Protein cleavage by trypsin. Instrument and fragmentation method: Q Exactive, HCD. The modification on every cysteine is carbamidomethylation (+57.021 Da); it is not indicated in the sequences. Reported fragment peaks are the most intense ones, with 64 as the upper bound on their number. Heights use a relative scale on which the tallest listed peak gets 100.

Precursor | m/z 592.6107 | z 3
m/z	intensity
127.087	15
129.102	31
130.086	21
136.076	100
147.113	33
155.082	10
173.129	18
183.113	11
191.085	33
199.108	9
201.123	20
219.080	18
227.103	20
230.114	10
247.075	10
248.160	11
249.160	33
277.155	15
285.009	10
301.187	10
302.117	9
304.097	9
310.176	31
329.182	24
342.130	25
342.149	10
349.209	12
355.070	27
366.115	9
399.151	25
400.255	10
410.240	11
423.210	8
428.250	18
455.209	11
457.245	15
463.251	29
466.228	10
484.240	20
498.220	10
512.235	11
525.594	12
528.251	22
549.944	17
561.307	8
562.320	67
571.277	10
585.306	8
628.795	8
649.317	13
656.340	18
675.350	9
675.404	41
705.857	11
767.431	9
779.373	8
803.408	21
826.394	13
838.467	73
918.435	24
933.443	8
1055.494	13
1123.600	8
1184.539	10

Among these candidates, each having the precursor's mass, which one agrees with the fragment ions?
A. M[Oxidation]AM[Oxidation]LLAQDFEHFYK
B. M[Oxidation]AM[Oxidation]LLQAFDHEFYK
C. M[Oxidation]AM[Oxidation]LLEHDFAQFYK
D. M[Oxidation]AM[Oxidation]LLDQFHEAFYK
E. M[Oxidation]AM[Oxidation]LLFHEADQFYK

C; M[Oxidation]AM[Oxidation]LLEHDFAQFYK.

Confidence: 99%
Matched peaks:
y1+	147.11
y2+	310.18
y3+	457.25
y4+	585.31
y5+	656.34
y6+	803.41
y7+	918.44
y8+	1055.49
y8++	528.25
y9+	1184.54
y10++	649.32
y11++	705.86
y12++	779.37
b2+	219.08
b3+	366.12
y1-H2O+	129.10
y1-NH3+	130.09
b2-CH4SO+	155.08
b3-CH4SO+	302.12
a2+	191.09
parent-CH4SO+++	571.28
imm(Y)	136.08
Apparently also in the isolation window: VTAGVPEDGIYIVNTTK, 3+, precursor 592.98. Ions: b2+ 201.12, y2+ 248.16, b4+ 329.18, y3+ 349.21, b5+ 428.25, y4+ 463.25, y5+ 562.32, y6+ 675.40, b9+ 826.39, y7+ 838.47, y10+ 1123.60